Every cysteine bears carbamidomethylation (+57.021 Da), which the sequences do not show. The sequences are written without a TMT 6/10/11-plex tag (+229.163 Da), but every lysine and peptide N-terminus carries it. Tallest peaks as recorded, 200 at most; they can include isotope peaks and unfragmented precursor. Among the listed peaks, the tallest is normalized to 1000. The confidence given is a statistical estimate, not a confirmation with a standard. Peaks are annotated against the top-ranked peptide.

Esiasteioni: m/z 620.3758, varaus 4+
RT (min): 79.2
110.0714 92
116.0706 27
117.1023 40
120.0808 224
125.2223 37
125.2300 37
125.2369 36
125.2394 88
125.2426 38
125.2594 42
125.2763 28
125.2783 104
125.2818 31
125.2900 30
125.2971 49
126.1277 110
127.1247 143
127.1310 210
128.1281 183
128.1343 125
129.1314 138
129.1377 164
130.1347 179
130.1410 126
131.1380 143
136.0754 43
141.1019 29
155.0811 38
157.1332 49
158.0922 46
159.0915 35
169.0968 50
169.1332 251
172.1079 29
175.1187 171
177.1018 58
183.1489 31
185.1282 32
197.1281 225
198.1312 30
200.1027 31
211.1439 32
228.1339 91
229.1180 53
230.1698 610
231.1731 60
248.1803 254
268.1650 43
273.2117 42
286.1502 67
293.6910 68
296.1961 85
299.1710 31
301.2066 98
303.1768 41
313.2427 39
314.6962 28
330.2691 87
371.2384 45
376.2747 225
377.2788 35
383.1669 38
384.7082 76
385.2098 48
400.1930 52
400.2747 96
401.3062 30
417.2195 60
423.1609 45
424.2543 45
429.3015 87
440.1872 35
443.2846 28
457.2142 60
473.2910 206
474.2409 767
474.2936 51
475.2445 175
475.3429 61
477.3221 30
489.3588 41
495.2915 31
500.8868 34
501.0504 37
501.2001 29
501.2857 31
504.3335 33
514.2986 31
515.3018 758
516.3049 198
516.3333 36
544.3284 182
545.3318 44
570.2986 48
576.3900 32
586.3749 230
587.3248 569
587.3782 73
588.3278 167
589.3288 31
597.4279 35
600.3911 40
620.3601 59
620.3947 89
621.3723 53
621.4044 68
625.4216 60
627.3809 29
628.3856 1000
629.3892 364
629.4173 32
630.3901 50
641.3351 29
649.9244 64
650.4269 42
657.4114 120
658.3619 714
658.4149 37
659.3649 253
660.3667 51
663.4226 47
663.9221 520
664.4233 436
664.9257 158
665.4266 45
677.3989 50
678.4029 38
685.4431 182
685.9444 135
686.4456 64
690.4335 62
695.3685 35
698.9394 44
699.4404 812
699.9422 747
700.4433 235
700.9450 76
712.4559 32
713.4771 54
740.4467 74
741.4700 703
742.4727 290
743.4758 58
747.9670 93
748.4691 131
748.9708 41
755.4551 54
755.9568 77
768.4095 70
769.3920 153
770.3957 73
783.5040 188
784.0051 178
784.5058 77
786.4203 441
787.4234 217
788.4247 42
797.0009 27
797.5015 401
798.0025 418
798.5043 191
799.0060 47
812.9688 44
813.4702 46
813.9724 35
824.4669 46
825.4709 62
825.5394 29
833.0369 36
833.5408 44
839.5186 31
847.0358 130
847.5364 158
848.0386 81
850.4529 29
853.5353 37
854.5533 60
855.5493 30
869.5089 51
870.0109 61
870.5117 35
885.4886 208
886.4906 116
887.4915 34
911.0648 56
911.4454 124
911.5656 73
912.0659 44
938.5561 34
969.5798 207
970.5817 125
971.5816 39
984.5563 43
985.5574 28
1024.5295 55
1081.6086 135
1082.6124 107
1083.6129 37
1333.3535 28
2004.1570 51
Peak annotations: 175.1187: y1 +R; 303.1768: y2 +Q; 417.2195: y3 +N; 474.2409: y4 +G; 587.3248: y5 +L; 658.3619: y6 +A; 786.4203: y7 +Q; 885.4886: y8 +V; 984.5563: y9 +V; 1081.6086: y10 +P; 755.4551: y12^2+ +KA; 812.9688: y13^2+ +D; 869.5089: y14^2+ +L; 301.2066: b1 +A; 400.2747: b2 +V; 515.3018: b3 +D; 628.3856: b4 +L; 741.4700: b5 +L; 854.5533: b6 +L; 969.5798: b7 +D; 663.9221: b8^2+ +K; 699.4404: b9^2+ +A; 747.9670: b10^2+ +P; 797.5015: b11^2+ +V; 847.0358: b12^2+ +V; 911.0648: b13^2+ +Q; 158.0922: y1-NH3; 286.1502: y2-NH3; 400.1930: y3-NH3; 457.2142: y4-NH3; 570.2986: y5-NH3; 641.3351: y6-NH3; 769.3920: y7-NH3; 690.4335: b9-H2O^2+; 273.2117: a1; 600.3911: a4; 713.4771: a5; 141.1019: int. AP-CO; 157.1332: int. AL-CO; 169.0968: int. AP; 169.1332: int. PV-CO; 172.1079: int. QA-CO; 185.1282: int. AL; 197.1281: int. PV; 200.1027: int. QA; 228.1339: int. VQ; 229.1180: int. DL; 268.1650: int. APV; 296.1961: int. PVV; 299.1710: int. VQA; 401.3062: int. KA-CO; 424.2543: int. PVVQ; 429.3015: int. KA; 473.2910: int. DK; 495.2915: int. PVVQA; 544.3284: int. DKA; 586.3749: int. LDK; 625.4216: int. KAPV; 657.4114: int. LDKA; 230.1698: tag ion; 126.1277: reporter; 127.1247: reporter; 127.1310: reporter; 128.1281: reporter; 128.1343: reporter; 129.1314: reporter; 129.1377: reporter; 130.1347: reporter; 130.1410: reporter; 131.1380: reporter; 198.1312: int. PV iso1; 231.1731: tag ion iso1; 474.2936: int. DK iso1; 475.2445: y4 iso1; 516.3049: b3 iso1; 545.3318: int. DKA iso1; 587.3782: int. LDK iso1; 588.3278: y5 iso1; 589.3288: y5 iso2; 629.3892: b4 iso1; 630.3901: b4 iso2; 658.4149: int. LDKA iso1; 659.3649: y6 iso1; 660.3667: y6 iso2; 664.4233: b8^2+ iso1; 664.9257: b8^2+ iso2; 665.4266: b8^2+ iso3; 699.9422: b9^2+ iso1; 700.4433: b9^2+ iso2; 700.9450: b9^2+ iso3; 742.4727: b5 iso1; 743.4758: b5 iso2; 748.4691: b10^2+ iso1; 748.9708: b10^2+ iso2; 755.9568: y12^2+ iso1; 770.3957: y7-NH3 iso1; 787.4234: y7 iso1; 788.4247: y7 iso2; 798.0025: b11^2+ iso1; 798.5043: b11^2+ iso2; 799.0060: b11^2+ iso3; 813.4702: y13^2+ iso1; 813.9724: y13^2+ iso2; 847.5364: b12^2+ iso1; 848.0386: b12^2+ iso2; 855.5493: b6 iso1; 870.0109: y14^2+ iso1; 870.5117: y14^2+ iso2; 886.4906: y8 iso1; 887.4915: y8 iso2; 911.5656: b13^2+ iso1; 912.0659: b13^2+ iso2; 970.5817: b7 iso1; 971.5816: b7 iso2; 985.5574: y9 iso1; 1082.6124: y10 iso1; 1083.6129: y10 iso2
Ranking: {"AVDLLLDKAPVVQALGNQR": 0.99}
PTMs: only the fixed ones | Molecular formula: C105[13C]8H194N28[15N]2O31 | Precursor error: +0.2 ppm | Source protein: Peroxiredoxin-5 (prdx5, A0A8C4ZJD9) | Position in protein: 135-153 | Order not fixed by the main ion series: none

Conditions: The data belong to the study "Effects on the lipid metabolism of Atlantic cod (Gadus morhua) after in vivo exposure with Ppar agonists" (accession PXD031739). The sample under study is from Gadus morhua. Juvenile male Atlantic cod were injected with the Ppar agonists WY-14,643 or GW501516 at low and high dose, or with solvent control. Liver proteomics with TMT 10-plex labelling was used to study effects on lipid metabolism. Sample details: material: liver. The enzyme used for digestion was trypsin. Mass spectrometer Q Exactive, fragmentation HCD.